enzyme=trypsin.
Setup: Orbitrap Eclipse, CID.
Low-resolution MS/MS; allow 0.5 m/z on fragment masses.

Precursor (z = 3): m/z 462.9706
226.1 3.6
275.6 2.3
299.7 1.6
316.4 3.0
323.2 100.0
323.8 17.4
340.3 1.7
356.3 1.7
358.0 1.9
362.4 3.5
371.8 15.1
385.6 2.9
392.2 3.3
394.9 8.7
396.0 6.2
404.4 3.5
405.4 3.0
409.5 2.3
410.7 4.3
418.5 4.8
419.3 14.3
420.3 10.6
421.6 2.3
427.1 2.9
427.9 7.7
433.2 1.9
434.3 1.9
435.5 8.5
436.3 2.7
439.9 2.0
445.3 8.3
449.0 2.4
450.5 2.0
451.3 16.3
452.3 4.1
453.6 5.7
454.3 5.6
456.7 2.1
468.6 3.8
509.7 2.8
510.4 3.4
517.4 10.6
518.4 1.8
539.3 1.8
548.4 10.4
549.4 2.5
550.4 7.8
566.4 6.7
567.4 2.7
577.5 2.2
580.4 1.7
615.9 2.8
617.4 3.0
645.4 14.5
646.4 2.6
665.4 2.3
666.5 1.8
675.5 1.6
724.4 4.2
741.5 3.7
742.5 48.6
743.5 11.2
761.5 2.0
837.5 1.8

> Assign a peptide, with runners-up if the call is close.
(+304.21)-VLPQPPK(+304.21)
How sure: 99%
Other possibilities: nothing close

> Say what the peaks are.
y3^2 = 323.2, b4^2 = 371.8, b1 = 404.4, y5^2 = 435.5, y1 = 451.3, y1 13C = 452.3, b2 = 517.4, b2 13C = 518.4, y2 = 548.4, y2 13C = 549.4, y3 = 645.4, y3 13C = 646.4, b4 = 742.5, b4 13C = 743.5